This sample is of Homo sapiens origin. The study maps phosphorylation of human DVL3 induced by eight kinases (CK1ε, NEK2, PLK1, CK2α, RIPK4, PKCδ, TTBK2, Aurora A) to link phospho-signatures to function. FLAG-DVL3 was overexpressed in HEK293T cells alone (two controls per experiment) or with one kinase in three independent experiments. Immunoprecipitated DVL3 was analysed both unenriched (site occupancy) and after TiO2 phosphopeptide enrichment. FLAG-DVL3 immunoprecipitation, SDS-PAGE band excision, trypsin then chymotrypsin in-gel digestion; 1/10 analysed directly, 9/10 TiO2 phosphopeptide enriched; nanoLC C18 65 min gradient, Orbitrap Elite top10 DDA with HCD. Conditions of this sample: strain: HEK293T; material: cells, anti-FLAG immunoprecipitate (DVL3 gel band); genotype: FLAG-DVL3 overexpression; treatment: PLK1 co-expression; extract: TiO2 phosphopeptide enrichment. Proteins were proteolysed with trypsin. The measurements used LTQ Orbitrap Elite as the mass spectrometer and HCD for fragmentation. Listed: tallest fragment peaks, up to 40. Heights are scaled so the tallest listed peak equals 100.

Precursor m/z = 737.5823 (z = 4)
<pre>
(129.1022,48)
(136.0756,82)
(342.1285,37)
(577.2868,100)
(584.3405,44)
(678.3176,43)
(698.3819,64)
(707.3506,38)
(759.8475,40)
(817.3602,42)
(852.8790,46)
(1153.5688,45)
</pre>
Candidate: DKLNINPEDGM[Oxidation]ADYSDPSYVKQM[Oxidation]ER, probability 0.90
Mods: oxidation on M11 and oxidation on M23
Formula: C123H191N33O47S2
Precursor error: -0.4 ppm
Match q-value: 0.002
Neutral mass: 2946.300 Da
Order not fixed by the main ion series: D1-I5, P7-M11, S15-D16, P17-V20, K21-R25
Fragment ions: 577.2868 = y9++ | 136.0756 = imm(Y) | 698.3819 = b6+ | 852.8790 = y14++ | 1153.5688 = y9+ | 584.3405 = b5+ | 678.3176 = y11++ | 817.3602 = y13++ | 759.8475 = y12++ | 707.3506 = y5+ | 342.1285 = internal-PED